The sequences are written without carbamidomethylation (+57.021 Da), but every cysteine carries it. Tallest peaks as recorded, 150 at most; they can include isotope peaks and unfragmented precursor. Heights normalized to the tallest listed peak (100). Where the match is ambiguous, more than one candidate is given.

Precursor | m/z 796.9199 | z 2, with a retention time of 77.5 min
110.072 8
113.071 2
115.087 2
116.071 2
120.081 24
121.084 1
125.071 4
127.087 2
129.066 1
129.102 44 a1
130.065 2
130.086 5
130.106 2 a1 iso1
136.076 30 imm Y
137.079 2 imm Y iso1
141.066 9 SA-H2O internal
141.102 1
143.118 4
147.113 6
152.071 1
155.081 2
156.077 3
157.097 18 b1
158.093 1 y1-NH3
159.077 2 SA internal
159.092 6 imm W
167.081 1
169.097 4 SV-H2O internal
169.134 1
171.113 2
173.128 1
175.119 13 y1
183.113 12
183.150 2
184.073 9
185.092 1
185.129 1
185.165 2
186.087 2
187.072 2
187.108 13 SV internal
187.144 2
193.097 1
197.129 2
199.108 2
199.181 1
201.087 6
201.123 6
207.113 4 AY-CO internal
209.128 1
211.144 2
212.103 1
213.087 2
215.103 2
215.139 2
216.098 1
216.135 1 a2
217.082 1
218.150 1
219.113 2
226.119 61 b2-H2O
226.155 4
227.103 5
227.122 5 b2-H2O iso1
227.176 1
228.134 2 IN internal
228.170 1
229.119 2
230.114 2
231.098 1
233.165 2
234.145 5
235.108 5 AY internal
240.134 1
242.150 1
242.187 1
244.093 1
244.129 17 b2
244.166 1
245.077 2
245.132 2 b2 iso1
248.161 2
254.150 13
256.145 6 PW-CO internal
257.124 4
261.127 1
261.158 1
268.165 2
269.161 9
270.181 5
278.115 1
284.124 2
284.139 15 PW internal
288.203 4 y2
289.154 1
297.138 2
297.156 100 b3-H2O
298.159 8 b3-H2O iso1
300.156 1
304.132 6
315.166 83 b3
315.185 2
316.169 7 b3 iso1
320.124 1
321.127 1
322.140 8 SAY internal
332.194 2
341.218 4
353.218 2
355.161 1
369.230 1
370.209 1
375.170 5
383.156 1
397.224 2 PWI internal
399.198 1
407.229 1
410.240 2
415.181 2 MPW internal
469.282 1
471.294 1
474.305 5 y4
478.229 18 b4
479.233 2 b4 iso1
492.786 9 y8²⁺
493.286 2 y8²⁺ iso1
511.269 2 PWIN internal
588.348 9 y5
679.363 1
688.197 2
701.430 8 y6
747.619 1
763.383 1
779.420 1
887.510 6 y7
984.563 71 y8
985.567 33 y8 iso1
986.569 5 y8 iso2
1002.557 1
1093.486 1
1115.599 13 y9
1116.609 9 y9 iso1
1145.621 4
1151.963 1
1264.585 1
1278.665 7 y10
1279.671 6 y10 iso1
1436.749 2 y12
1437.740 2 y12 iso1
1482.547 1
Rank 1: [Carbamyl]-LSAYMPWINSVLR
Est. probability: 0.90
Chemical formula: C73H113N19O19S; Monoisotopic mass: 1591.8181 Da; Error: +4.5 ppm; Intensity explained: 72%; Bonds covered: 11 of 12; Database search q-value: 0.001

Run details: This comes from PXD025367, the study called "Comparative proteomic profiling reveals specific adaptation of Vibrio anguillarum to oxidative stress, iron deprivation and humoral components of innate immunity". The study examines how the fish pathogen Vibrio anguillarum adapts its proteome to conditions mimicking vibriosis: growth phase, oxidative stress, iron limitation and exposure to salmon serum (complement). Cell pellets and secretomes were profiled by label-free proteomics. Recorded for this sample: organism: Vibrio anguillarum. For digestion, trypsin was used. The instrument was Q Exactive, and the fragmentation method was HCD.